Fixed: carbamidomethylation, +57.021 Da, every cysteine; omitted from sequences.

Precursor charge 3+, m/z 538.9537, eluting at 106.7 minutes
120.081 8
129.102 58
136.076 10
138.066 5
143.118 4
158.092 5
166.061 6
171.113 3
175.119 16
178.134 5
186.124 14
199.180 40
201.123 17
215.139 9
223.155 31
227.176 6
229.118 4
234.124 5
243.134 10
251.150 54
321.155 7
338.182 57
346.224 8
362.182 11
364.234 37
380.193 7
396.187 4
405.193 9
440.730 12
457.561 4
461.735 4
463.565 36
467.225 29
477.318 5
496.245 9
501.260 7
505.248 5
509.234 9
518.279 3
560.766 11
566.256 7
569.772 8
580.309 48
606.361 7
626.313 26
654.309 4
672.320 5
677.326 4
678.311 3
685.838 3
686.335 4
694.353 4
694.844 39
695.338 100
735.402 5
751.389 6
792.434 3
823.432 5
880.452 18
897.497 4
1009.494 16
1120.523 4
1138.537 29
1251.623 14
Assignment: LLHLEEGKDLEYR
Chance of being right: 0.99
Lower-ranked matches: none found
Modified residues: none | Formula: C72H115N19O23 | Calculated mass: 1613.8413 Da | Error: -1.3 ppm | Intensity explained: 85% | Bond coverage: 12 of 12 | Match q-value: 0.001 | Protein: Unconventional myosin-Va (Myo5a, Q99104) | Taxon: Mus musculus | Peptide ends: one end was not made by the enzyme | Order not fixed by the main ion series: none
Annotated peaks:
695.338  y5
338.182  y2
251.150  int(LH)
580.309  y4
199.180  a2
694.844  y11++
364.234  b3
463.565  y11+++
223.155  int(LH-CO)
1138.537  y9
467.225  y3
626.313  y10++
880.452  y7
201.123  int(DL-CO)
175.119  y1
1009.494  y8
1251.623  y10
186.124  int(GK)
440.730  y7++
362.182  int(HLE-H2O)
560.766  y9-H2O++
243.134  int(LE)
136.076  Y immonium
496.245  y8-H2O++
215.139  int(LE-CO)
509.234  int(HLEE)
569.772  y9++
346.224  b3-H2O
606.361  b5
380.193  int(HLE)
501.260  y12+++
321.155  y2-NH3
751.389  y12++
227.176  b2
505.248  y8++
735.402  b6
477.318  b4
823.432  y6
158.092  y1-NH3
229.118  int(DL)
677.326  y5-H2O
686.335  y11-NH3++
1120.523  y9-H2O
685.838  y11-H2O++
518.279  b9++
678.311  y5-NH3

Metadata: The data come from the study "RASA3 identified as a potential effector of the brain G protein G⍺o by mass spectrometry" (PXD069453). Species of origin: Mus musculus. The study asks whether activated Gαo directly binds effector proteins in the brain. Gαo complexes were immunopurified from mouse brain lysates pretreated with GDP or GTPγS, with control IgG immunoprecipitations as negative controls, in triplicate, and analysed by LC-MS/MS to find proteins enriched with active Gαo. Experimental condition: material: whole brain lysate immunoprecipitate; treatment: control IgG IP; extract: gel plug in-gel tryptic digest. Proteolysis was carried out with trypsin. The mass spectrometer used was Q Exactive Plus, with HCD as the fragmentation method.